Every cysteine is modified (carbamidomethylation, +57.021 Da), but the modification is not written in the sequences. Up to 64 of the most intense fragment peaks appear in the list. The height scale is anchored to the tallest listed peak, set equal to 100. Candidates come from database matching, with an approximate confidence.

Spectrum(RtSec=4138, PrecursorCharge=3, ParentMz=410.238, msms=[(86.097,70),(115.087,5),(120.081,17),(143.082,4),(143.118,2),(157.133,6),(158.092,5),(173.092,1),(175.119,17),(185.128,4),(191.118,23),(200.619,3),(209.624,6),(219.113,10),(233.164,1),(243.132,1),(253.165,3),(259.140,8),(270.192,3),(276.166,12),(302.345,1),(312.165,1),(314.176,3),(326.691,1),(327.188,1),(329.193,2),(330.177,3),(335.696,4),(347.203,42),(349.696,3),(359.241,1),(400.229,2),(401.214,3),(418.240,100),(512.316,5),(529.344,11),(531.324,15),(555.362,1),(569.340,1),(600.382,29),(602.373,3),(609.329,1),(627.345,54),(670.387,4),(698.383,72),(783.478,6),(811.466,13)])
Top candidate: LRLEDALAATR
Confidence: 99%
PTMs: none; Formula: C52H93N17O17; Bond coverage: 8 of 10; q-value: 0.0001; Neutral mass: 1227.692 Da; Residues whose order the peaks leave open: L1-R2, L3-E4
Assignments: 418.240: y4, 698.383: b6, 86.097: immonium L/I, 627.345: b5, 347.203: y3, 175.119: y1, 531.324: y5, 811.466: b7, 276.166: y2, 259.140: y2-NH3, 157.133: AL-CO internal, 209.624: y4++, 115.087: AA-CO internal, 512.316: b4, 158.092: y1-NH3, 143.082: AA internal, 185.128: AL internal, 670.387: a6, 253.165: b2-NH3, 200.619: y4-H2O++, 401.214: y4-NH3, 314.176: b5++, 349.696: b6++, 270.192: b2, 330.177: y3-NH3, 400.229: y4-H2O, 329.193: y3-H2O, 609.329: b5-H2O, 173.092: AT internal, 243.132: LE internal

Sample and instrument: The proteins were cleaved with trypsin.